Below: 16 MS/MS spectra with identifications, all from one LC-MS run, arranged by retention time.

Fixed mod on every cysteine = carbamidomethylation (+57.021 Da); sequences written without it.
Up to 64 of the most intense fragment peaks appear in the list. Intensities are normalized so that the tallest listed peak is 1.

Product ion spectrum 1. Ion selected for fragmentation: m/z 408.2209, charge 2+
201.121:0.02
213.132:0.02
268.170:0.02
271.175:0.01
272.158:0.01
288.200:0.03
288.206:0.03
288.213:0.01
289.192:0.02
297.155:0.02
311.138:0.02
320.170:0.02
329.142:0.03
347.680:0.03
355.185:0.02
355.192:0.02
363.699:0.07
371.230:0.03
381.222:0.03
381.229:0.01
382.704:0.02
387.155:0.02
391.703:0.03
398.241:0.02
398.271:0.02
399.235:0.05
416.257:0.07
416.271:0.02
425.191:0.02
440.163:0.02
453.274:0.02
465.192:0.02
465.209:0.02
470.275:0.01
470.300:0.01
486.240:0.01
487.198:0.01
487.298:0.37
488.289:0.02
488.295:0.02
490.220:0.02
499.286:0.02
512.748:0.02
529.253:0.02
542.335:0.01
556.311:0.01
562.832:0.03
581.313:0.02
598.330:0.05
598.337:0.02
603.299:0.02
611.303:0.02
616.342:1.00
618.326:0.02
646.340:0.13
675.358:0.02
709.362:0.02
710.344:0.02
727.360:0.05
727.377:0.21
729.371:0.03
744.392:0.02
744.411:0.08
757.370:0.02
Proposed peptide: AQEAQLR
Assignment confidence: 0.98
Intensity explained: 24% | Protein: Ketoisovalerate oxidoreductase subunit VorA (NEF87_002421, A0ABY6HRK0) | Observed mass: 814.427 Da
Fragment annotation: y2 (288.20), y3 (416.26), y4 (487.30), y6 (744.39), b3 (329.14), y2-NH3 (271.18), y3-NH3 (399.24), y5-H2O (598.33), y6-NH3 (727.36), y6-H2O^2+ (363.70)

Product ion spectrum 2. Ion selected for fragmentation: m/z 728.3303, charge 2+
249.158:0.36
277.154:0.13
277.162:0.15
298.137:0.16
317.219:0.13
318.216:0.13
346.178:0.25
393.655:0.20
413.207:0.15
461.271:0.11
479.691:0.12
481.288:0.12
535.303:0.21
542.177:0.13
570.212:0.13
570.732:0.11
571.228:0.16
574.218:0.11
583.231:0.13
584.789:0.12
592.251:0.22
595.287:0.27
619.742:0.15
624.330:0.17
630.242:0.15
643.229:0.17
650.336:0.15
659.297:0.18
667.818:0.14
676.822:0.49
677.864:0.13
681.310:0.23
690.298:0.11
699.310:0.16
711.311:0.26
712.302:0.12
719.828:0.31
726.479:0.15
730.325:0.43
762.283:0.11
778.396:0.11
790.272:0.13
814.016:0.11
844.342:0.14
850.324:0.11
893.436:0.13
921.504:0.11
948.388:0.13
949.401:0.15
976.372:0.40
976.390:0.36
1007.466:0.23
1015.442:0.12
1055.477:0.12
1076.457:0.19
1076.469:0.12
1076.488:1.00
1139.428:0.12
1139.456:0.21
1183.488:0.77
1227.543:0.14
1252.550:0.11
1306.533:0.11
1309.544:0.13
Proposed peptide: REDNDCSVYIGK
Assignment confidence: 0.90
Intensity explained: 12% | Protein: DNA/RNA-binding protein Alba (albA, A0ABY6HSQ8) | Observed mass: 1454.646 Da
Fragment annotation: y3 (317.22), y9 (1055.48), b5 (630.24), b6 (790.27), b8 (976.37), b9 (1139.43), b9^2+ (570.21), b11 (1309.54), b8-H2O^2+ (479.69), a6 (762.28)

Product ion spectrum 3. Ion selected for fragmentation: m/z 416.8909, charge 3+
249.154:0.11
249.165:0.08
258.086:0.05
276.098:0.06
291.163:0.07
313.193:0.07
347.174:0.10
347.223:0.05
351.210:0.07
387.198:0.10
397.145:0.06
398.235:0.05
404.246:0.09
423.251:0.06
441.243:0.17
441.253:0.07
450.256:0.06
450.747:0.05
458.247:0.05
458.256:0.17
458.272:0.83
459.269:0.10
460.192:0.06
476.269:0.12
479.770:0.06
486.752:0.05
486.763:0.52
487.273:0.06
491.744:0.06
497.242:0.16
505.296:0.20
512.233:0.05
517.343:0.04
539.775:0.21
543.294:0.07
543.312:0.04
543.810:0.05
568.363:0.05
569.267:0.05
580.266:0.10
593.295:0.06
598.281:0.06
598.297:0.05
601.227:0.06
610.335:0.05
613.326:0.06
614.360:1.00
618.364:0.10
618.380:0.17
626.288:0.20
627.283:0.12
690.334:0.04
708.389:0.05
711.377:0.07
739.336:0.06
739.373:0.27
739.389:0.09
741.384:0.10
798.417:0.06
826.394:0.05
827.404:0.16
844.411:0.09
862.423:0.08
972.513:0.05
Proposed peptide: YIGPARDELSK
Assignment confidence: 0.90
Intensity explained: 15% | Protein: Fructose-bisphosphate aldolase class 2 (NEF87_000622, A0ABY6HN82) | Observed mass: 1247.651 Da
Fragment annotation: y3 (347.22), y4 (476.27), y8^2+ (458.25), y9 (972.51), y9^2+ (486.76), y10^2+ (543.29), b7^2+ (387.20), y4-H2O (458.26)

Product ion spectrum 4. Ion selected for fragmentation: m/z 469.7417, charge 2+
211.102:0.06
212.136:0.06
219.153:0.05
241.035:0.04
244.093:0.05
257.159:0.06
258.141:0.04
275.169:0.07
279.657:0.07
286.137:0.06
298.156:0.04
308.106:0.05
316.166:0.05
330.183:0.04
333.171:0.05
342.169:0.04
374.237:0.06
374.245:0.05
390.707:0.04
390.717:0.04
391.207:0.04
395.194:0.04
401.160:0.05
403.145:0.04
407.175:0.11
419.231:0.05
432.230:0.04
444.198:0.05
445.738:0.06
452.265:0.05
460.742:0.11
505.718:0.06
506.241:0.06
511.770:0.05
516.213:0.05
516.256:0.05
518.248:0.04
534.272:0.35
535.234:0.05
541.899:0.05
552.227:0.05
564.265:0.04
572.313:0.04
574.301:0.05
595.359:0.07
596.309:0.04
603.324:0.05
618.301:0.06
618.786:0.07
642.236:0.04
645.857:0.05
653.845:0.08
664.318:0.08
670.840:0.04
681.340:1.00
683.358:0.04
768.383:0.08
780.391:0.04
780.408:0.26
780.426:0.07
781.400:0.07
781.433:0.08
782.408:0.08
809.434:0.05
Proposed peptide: GTVFCVQK
Assignment confidence: 0.98
Intensity explained: 48% | Protein: RING-type domain-containing protein (NEF87_002665, A0ABY6HS92) | Observed mass: 937.469 Da
Fragment annotation: y2 (275.17), y3 (374.24), y4 (534.27), y5 (681.34), y6 (780.41), y6^2+ (390.71), b3 (258.14), b6 (664.32), y2-H2O (257.16), y7-H2O^2+ (432.23), precursor-H2O^2+ (460.74), internal FC (308.11), internal VFC (407.18), internal VFCV (506.24), internal FCVQ (535.23)

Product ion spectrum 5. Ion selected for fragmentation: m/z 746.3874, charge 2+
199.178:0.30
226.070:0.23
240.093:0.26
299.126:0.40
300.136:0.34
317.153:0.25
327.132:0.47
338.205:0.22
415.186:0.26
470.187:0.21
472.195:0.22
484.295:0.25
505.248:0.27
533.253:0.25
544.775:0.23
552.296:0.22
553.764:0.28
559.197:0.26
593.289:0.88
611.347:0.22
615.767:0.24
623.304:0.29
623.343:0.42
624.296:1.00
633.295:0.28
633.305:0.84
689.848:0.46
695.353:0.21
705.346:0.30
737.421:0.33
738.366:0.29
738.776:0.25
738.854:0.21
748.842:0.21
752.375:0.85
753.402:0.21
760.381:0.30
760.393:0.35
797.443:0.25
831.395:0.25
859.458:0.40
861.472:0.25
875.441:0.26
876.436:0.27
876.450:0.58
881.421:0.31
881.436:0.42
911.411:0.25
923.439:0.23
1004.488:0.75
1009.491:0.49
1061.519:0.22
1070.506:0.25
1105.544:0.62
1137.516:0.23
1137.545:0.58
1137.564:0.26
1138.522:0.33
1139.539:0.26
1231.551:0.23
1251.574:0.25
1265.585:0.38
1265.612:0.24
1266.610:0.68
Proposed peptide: LIQQQEEAEYIK
Assignment confidence: 0.99
Intensity explained: 30% | Protein: Serine/threonine specific protein phosphatases domain-containing protein (NEF87_001228, A0ABY6HNQ9) | Observed mass: 1490.760 Da
Fragment annotation: y4 (552.30), y5 (623.34), y6 (752.38), y7 (881.42), y8 (1009.49), y8^2+ (505.25), y9 (1137.55), y10 (1265.61), y10^2+ (633.31), y11^2+ (689.85), b5 (611.35), y10-H2O^2+ (624.30), b3-NH3 (338.21), b8-NH3 (923.44), a2 (199.18)

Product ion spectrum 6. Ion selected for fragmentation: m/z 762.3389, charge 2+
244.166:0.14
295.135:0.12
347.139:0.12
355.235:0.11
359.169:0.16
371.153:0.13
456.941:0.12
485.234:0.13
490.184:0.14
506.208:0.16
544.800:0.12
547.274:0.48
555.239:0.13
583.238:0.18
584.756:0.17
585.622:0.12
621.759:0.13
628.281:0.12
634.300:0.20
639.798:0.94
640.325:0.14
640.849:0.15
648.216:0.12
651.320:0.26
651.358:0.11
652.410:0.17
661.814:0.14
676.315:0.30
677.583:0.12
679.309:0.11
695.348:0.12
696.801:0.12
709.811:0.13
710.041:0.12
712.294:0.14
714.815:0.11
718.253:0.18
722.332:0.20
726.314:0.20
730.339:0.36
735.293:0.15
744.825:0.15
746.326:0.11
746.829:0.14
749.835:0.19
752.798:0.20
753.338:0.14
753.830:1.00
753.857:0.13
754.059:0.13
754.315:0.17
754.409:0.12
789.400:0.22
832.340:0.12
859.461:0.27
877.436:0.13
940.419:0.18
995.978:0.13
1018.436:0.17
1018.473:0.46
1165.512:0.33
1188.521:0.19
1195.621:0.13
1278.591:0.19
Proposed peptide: MNLM[Oxidation]NDIETSDPK
Assignment confidence: 0.99
Intensity explained: 42% | Protein: Serine hydroxymethyltransferase (glyA, A0ABY6HW69) | Observed mass: 1522.663 Da
Fragment annotation: y2 (244.17), y5 (547.27), y6 (676.32), y7 (789.40), y9 (1018.47), y10 (1165.51), y11 (1278.59), y11^2+ (639.80), b3 (359.17), b4 (506.21), b6 (735.29), b6-NH3 (718.25), precursor-CH4SO^2+ (730.34), precursor-H2O^2+ (753.34), precursor-NH3^2+ (753.83)

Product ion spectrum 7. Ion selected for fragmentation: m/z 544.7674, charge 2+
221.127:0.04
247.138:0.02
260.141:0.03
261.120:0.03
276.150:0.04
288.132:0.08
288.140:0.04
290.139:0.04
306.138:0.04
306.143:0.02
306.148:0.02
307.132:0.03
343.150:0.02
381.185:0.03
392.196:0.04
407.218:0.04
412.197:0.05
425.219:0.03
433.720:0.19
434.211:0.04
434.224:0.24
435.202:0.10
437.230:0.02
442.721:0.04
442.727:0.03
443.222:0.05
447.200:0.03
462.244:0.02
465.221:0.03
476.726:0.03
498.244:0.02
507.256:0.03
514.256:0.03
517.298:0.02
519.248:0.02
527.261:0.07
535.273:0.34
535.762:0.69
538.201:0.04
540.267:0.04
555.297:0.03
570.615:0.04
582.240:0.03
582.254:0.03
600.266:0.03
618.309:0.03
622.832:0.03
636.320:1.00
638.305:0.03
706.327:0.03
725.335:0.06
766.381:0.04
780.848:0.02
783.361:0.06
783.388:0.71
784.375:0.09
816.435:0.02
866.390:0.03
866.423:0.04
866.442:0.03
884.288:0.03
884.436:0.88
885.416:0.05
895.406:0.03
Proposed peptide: GFTFTTSAEK
Assignment confidence: 0.99
Intensity explained: 73% | Protein: Actin, cytoplasmic 2 (NEF87_003313, A0ABY6HUK8) | Observed mass: 1087.520 Da
Fragment annotation: y4 (434.22), y5 (535.27), y6 (636.32), y7 (783.39), y7^2+ (392.20), y8 (884.44), y8^2+ (442.72), b3 (306.14), y6-H2O (618.31), y8-H2O (866.42), y8-H2O^2+ (433.72), y8-NH3^2+ (434.21), b3-H2O (288.13), b4-H2O (435.20), precursor-H2O^2+ (535.76), y8^2+ iso1 (443.22)

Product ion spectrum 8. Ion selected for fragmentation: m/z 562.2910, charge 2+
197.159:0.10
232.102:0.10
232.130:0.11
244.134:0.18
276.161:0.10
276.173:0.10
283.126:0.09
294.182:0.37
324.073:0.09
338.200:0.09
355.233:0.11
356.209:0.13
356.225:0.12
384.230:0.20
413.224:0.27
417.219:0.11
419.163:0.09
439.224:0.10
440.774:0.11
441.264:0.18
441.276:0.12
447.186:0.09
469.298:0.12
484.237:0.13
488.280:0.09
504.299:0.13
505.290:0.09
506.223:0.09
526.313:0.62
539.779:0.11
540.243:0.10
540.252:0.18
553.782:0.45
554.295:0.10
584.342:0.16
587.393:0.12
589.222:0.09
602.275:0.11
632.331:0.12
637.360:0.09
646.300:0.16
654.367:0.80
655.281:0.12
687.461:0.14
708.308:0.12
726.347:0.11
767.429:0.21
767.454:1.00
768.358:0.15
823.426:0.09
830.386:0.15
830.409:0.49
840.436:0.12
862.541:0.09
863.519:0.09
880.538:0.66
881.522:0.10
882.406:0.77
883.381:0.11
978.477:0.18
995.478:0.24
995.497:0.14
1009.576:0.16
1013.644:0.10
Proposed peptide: KINIDMDFK
Assignment confidence: 0.99
Intensity explained: 27% | Protein: ATP-binding protein (NEF87_004730, A0ABY6HY34) | Observed mass: 1122.567 Da
Fragment annotation: y2 (294.18), y4 (540.25), y5 (655.28), y6 (768.36), y7 (882.41), y8 (995.48), b3 (356.23), b5 (584.34), b7 (830.41), y2-H2O (276.17), y8-NH3 (978.48), precursor-NH3^2+ (553.78)
Another precursor seems to contribute: LEILQIHTR (2+, m/z 561.83): y3 (413.22), y4 (526.31), y5 (654.37), y6 (767.45), y7 (880.54), y8 (1009.58)

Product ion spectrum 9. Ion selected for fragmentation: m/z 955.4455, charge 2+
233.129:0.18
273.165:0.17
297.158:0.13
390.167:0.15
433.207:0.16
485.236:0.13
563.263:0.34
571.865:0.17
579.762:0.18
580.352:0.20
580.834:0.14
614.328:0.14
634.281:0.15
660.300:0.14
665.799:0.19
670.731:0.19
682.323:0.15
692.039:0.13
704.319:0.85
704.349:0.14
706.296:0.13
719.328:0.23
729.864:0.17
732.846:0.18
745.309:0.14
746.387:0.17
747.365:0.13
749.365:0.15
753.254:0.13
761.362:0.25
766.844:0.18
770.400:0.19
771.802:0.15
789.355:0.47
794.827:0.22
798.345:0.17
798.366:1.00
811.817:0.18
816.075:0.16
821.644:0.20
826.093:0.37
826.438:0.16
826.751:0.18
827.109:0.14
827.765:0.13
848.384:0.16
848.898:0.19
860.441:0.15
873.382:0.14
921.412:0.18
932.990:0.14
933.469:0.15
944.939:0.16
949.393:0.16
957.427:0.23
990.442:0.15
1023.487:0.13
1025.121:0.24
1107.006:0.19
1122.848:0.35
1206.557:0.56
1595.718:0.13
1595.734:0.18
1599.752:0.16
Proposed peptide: NTVPYEPSTPFNPSGM[Oxidation]R
Assignment confidence: 0.90
Intensity explained: 30% | Protein: Serine hydroxymethyltransferase (glyA, A0ABY6HW69) | Observed mass: 1908.876 Da
Fragment annotation: y5 (563.26), y8 (921.41), y11 (1206.56), y14 (1595.72), y14^2+ (798.37), b6 (704.32), y14-H2O^2+ (789.36), b3-H2O (297.16), internal PYE (390.17), internal STPF (433.21)

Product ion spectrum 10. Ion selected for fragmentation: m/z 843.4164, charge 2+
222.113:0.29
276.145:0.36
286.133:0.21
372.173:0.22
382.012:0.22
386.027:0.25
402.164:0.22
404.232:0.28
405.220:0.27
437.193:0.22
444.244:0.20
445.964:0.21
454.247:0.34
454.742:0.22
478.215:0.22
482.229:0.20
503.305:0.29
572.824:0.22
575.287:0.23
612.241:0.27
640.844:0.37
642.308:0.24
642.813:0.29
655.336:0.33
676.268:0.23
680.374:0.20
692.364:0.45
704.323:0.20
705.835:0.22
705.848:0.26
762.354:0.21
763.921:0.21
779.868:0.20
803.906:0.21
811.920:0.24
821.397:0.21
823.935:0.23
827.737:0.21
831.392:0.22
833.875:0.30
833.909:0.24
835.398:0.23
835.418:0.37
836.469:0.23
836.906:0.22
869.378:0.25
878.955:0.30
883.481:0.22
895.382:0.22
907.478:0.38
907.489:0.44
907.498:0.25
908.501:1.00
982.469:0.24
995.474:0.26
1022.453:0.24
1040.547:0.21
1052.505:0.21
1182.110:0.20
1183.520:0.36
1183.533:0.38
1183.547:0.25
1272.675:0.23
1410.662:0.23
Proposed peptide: KFQVGMSEFEVQEK
Assignment confidence: 0.90
Intensity explained: 12% | Protein: Methionine aminopeptidase 1, mitochondrial (NEF87_003172, A0ABY6HVJ2) | Observed mass: 1684.818 Da
Fragment annotation: y8 (995.47), y10 (1183.53), b3 (404.23), b4 (503.31), b10 (1183.55), b12 (1410.66), b12^2+ (705.84), y6-NH3 (762.35)

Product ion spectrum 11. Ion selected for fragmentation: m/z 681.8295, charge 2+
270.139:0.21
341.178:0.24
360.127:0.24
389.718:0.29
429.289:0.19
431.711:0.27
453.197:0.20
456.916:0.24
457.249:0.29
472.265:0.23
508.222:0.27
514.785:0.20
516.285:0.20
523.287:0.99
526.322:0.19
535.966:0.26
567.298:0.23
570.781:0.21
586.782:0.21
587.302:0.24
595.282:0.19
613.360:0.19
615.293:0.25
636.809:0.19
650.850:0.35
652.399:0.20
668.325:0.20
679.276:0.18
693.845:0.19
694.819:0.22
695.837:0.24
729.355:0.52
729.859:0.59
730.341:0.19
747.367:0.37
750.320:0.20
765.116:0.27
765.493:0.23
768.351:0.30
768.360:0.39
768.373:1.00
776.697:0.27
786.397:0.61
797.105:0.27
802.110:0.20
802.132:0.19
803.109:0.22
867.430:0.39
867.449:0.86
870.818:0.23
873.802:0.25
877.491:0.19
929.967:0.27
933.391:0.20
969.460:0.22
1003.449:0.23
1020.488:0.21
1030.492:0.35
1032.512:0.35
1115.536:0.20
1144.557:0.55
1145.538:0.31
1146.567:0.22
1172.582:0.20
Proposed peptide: FANYVMNYVNK
Assignment confidence: 0.99
Intensity explained: 20% | Protein: RNA polymerase-associated protein RapA (NEF87_000478, A0ABY6HLL0) | Observed mass: 1361.644 Da
Fragment annotation: y4 (523.29), y6 (768.37), y7 (867.43), y8 (1030.49), y9 (1144.56), b5 (595.28), b8 (1003.45)

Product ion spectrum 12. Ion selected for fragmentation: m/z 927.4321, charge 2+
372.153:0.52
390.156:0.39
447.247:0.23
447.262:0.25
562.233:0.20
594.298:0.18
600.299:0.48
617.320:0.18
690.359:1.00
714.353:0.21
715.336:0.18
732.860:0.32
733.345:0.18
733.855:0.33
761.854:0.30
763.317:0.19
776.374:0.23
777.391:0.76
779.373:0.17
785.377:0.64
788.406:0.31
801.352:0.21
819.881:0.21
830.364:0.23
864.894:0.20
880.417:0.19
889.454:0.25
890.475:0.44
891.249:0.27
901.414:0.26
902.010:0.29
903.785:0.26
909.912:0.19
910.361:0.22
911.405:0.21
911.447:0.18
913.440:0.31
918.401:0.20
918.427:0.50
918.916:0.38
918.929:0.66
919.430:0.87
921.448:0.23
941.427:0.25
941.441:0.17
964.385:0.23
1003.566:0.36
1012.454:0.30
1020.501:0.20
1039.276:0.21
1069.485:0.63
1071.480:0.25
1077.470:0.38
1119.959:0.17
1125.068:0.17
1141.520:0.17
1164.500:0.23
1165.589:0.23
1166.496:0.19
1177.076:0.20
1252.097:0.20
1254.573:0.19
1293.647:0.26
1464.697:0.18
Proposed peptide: AGSSSPLNAGAATCMLMSK
Assignment confidence: 0.90
Intensity explained: 38% | Protein: 3-ketoacyl-CoA thiolase (NEF87_001314, A0ABY6HRC0) | Observed mass: 1852.850 Da
Fragment annotation: y8 (941.43), y9 (1012.45), y10 (1069.49), y12 (1254.57), y14 (1464.70), y14^2+ (732.86), y15^2+ (776.37), y16^2+ (819.88), b5 (390.16), b7 (600.30), b8 (714.35), b9 (785.38), b11 (913.44), b5-H2O (372.15), precursor-H2O^2+ (918.43), precursor-NH3^2+ (918.92), precursor-H2O^2+ iso1 (918.93), precursor-H2O^2+ iso2 (919.43)

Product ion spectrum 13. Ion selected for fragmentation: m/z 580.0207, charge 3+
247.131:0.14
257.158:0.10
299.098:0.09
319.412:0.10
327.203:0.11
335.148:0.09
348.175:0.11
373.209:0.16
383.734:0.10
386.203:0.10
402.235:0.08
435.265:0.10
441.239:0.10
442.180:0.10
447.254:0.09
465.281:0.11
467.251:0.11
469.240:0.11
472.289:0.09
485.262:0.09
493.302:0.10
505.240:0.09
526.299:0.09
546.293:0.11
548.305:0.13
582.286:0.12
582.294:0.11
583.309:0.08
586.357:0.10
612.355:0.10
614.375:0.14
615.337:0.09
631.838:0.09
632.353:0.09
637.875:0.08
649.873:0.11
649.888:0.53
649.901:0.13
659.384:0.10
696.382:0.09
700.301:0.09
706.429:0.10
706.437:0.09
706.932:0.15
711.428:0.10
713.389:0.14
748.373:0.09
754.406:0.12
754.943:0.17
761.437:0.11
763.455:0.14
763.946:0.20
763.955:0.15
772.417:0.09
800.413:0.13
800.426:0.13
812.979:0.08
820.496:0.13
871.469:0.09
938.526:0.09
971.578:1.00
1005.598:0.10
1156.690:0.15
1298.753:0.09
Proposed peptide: VLNIAAGKPIGLTELTK
Assignment confidence: 0.90
Intensity explained: 34% | Protein: GDP-mannose 4,6-dehydratase (NEF87_004317, A0ABY6HWY8) | Observed mass: 1737.040 Da
Fragment annotation: y7 (761.44), y9 (971.58), y11 (1156.69), y12^2+ (614.38), y13 (1298.75), y13^2+ (649.89), y14^2+ (706.43), y15^2+ (763.46), b3 (327.20), y15-NH3^2+ (754.94), y14^2+ iso1 (706.93), y15^2+ iso1 (763.96)

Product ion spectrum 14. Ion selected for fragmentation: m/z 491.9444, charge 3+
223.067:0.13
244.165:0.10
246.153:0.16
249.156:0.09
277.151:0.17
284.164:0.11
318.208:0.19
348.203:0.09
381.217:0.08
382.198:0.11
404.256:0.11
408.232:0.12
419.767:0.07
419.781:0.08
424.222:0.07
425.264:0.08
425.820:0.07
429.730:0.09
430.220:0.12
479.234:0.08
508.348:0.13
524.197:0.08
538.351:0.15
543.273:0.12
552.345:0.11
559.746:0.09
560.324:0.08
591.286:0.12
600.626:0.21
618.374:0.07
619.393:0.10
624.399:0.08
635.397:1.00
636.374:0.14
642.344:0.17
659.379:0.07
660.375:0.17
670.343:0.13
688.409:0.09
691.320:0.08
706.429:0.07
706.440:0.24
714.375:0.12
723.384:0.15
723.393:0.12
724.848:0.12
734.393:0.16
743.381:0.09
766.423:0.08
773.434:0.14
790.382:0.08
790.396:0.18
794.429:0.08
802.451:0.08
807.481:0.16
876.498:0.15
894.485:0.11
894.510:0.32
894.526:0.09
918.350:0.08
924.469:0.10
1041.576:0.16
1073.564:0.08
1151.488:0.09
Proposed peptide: GVYLFSTAPIHIR
Assignment confidence: 0.99
Intensity explained: 35% | Protein: beta-galactosidase (NEF87_002912, A0ABY6HW91) | Observed mass: 1472.811 Da
Fragment annotation: y3 (425.26), y4 (538.35), y5 (635.40), y5^2+ (318.21), y6 (706.44), y7 (807.48), y8 (894.51), y9 (1041.58), y11^2+ (659.38), y3-NH3 (408.23), y5-NH3 (618.37), y8-H2O (876.50), internal PIH (348.20), internal YLF (424.22)

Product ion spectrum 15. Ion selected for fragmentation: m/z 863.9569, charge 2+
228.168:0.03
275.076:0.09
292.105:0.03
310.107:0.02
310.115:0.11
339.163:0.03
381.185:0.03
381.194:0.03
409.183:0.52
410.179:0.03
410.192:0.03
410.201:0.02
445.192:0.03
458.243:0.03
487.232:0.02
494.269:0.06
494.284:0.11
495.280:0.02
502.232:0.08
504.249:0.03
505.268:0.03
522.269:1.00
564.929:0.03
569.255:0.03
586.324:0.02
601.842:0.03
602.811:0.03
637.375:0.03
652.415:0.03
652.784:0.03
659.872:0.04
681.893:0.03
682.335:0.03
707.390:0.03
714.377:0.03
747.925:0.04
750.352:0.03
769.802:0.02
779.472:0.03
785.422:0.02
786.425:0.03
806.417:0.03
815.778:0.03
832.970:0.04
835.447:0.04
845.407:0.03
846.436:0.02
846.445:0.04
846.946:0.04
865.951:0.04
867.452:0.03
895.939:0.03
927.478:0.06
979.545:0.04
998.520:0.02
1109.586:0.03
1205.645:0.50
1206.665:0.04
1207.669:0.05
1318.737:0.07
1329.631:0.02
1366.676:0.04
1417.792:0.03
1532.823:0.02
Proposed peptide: GHDVIPEEAAIAYLTK
Assignment confidence: 0.99
Intensity explained: 59% | Protein: 1-deoxy-D-xylulose-5-phosphate synthase (NEF87_004248, A0ABY6HWR4) | Observed mass: 1725.899 Da
Fragment annotation: y7 (779.47), y9 (979.55), y11 (1205.65), y12 (1318.74), y12^2+ (659.87), y13 (1417.79), y14 (1532.82), y15^2+ (835.45), b3 (310.12), b4 (409.18), b5 (522.27), b13 (1366.68), b3-H2O (292.11), b5-H2O (504.25)

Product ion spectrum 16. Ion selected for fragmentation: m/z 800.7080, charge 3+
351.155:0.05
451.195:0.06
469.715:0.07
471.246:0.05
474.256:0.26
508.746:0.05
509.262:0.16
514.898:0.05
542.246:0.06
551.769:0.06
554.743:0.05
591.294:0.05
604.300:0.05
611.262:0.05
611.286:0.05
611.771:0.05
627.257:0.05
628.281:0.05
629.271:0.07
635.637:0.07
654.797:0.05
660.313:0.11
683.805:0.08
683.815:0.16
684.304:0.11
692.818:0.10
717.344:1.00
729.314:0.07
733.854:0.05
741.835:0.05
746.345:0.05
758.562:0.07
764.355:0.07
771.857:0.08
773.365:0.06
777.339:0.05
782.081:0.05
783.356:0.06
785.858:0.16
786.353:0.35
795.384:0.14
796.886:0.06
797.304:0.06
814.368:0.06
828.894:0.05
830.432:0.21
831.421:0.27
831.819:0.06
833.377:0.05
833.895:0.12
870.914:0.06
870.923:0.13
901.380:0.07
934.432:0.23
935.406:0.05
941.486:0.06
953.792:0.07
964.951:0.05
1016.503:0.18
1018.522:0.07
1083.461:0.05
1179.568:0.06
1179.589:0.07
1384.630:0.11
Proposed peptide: DRMTTDITWTYWIGGEPTEK
Assignment confidence: 0.90
Intensity explained: 47% | Protein: Xaa-Pro dipeptidase (NEF87_002979, A0ABY6HW64) | Observed mass: 2399.102 Da
Fragment annotation: y4 (474.26), y6 (660.31), y7 (717.34), y8 (830.43), y9 (1016.50), y9^2+ (508.75), y10 (1179.57), y12^2+ (733.85), b7 (833.38), b8 (934.43), b10^2+ (611.29), b11 (1384.63), b11^2+ (692.82), b12^2+ (785.86), b14^2+ (870.91), b11-H2O^2+ (683.81), b11-NH3^2+ (684.30), b12-NH3^2+ (777.34), b13-NH3^2+ (833.90)

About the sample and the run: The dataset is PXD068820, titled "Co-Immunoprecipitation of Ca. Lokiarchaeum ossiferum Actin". The sample is from Candidatus Lokiarchaeum ossiferum. Peptides were generated by digestion with trypsin. Source instrument: timsTOF HT.